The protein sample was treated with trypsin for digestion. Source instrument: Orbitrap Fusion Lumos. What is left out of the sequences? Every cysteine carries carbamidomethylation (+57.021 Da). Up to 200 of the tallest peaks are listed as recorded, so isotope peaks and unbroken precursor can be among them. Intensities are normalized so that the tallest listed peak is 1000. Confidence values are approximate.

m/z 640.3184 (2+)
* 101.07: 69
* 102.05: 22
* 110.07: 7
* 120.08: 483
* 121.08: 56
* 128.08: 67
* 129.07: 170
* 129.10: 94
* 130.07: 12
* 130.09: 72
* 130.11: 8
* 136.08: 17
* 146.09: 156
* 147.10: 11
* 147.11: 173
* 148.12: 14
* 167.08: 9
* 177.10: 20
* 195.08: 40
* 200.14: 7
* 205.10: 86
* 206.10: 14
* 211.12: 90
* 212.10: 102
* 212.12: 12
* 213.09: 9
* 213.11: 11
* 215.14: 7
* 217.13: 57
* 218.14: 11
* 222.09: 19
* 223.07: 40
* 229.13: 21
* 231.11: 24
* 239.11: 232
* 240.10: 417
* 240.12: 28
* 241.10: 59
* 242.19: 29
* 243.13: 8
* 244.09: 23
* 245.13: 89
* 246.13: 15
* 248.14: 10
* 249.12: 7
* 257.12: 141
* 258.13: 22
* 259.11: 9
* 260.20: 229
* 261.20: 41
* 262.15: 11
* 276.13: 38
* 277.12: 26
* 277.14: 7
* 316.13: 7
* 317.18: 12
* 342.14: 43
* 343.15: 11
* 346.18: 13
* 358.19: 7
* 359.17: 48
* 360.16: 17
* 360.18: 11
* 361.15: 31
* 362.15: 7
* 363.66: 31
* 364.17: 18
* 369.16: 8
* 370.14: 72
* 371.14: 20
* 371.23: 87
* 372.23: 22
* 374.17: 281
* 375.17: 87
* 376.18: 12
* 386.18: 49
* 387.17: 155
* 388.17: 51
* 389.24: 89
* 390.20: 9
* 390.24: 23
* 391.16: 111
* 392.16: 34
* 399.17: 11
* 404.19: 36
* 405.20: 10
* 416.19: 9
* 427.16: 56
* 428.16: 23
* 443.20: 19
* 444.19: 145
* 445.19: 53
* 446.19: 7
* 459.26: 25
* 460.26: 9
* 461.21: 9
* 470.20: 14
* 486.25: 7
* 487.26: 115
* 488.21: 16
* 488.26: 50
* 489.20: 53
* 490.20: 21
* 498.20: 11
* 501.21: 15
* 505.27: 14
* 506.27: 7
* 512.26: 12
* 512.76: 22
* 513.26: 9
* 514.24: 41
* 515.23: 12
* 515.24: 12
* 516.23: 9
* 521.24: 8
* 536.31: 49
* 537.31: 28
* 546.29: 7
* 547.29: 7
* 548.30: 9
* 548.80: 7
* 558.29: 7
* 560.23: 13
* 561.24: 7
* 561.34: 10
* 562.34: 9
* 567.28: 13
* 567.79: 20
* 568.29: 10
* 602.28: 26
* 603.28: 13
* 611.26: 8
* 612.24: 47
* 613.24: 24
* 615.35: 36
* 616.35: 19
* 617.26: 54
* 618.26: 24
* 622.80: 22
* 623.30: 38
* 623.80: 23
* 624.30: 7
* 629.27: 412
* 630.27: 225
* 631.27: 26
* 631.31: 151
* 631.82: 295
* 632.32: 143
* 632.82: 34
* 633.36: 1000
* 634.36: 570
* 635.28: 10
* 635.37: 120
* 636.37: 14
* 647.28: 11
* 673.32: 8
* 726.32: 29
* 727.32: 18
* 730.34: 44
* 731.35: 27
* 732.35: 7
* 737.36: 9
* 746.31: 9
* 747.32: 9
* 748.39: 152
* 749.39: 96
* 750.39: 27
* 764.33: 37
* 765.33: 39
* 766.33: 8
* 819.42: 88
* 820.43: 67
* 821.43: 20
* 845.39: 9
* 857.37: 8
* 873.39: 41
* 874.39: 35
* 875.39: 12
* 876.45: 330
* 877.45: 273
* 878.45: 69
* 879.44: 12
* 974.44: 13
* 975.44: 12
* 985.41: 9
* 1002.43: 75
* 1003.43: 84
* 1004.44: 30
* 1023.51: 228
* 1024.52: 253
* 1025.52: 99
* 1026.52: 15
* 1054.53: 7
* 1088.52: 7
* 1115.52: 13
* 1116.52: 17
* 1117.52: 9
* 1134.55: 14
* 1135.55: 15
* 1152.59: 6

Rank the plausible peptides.
- QQFGADPFELK - firm

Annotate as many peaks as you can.
- y5, 633.36
- y5 isotope, 634.36
- Imm-F, 120.08
- b2-NH3, 240.10
- b6-H2O, 629.27
- y8, 876.45
- int PFE, 374.17
- y8 isotope, 877.45
- y9 isotope, 1024.52
- b2-H2O, 239.11
- y2, 260.20
- y9, 1023.51
- b6-H2O isotope, 630.27
- y1, 147.11
- int GA, 129.07
- b3-NH3, 387.17
- y6, 748.39
- p-H2O^2, 631.31
- b4-NH3, 444.19
- b2, 257.12
- y5 2nd isotope, 635.37
- int PFEL, 487.26
- int FGAD, 391.16
- y9 2nd isotope, 1025.52
- y6 isotope, 749.39
- y1-H2O, 129.10
- int PF, 245.13
- y3, 389.24
- y7, 819.42
- y3-H2O, 371.23
- int PFE isotope, 375.17
- int FG, 205.10
- b9-H2O isotope, 1003.43
- b9-H2O, 1002.43
- y1-NH3, 130.09
- a1, 101.07
- y8 2nd isotope, 878.45
- y7 isotope, 820.43
- b2-NH3 isotope, 241.10
- int PF-CO, 217.13
- Imm-F isotope, 121.08
- int DPFE, 489.20
- b4-NH3 isotope, 445.19
- b3-NH3 isotope, 388.17
- int PFEL isotope, 488.26
- y4, 536.31
- b3-H2O, 386.18
- y2 isotope, 261.20
- b8-H2O, 873.39
- b5-H2O, 514.24
- int QF, 276.13
- b3, 404.19
- y5-H2O, 615.35
- b8-H2O isotope, 874.39
- int FGAD isotope, 392.16
- b9-H2O 2nd isotope, 1004.44
- y2-H2O, 242.19
- b7-H2O, 726.32
- b2-H2O isotope, 240.12
- y4 isotope, 537.31
- y6 2nd isotope, 750.39
- int FE, 277.12
- b6-H2O 2nd isotope, 631.27
- y3 isotope, 390.24
- int GAD, 244.09
- Imm-E, 102.05
- y3-H2O isotope, 372.23
- b2 isotope, 258.13
- int DPFE isotope, 490.20
- a2, 229.13
- int FG-CO, 177.10
- y7 2nd isotope, 821.43
- y5-H2O isotope, 616.35
- b4-H2O, 443.20
- b7-H2O isotope, 727.32
- b10-H2O isotope, 1116.52
- int DPF, 360.16
- int PF isotope, 246.13
- y9 3rd isotope, 1026.52
- y10-NH3 isotope, 1135.55
- y5 3rd isotope, 636.37
- y1 isotope, 148.12
- int FG isotope, 206.10
- y10-NH3, 1134.55
- y10-H2O^2, 567.28
- b10-H2O, 1115.52
- b8-H2O 2nd isotope, 875.39
- b5-NH3, 515.23
- y8 3rd isotope, 879.44
- y5^2, 317.18
- y9^2, 512.26
- int GA isotope, 130.07
- int PFE 2nd isotope, 376.18
- int PF-CO isotope, 218.14
- b6, 647.28
- int QF-CO, 248.14
- b3 isotope, 405.20
- b10-H2O 2nd isotope, 1117.52
- int DP, 213.09
- int FEL, 390.20
- int FE-H2O, 259.11
- y1-H2O isotope, 130.11
- int EL, 243.13
- int EL-CO, 215.14
- b4-NH3 2nd isotope, 446.19
- int QF isotope, 277.14
- int FE-CO, 249.12

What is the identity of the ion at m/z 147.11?
Assignment for m/z 147.11: y1, i.e. the last residue (K), charge 1+.

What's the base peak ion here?
mz=633.36; ion=y5; description=the last 5 residues (PFELK), charge 1+

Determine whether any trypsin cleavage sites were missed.
None.

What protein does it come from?
Uncharacterized protein (CTM46_09460, A0A2D3LMC5), residues 792 to 802; the same sequence is also encoded elsewhere (other genes: 13).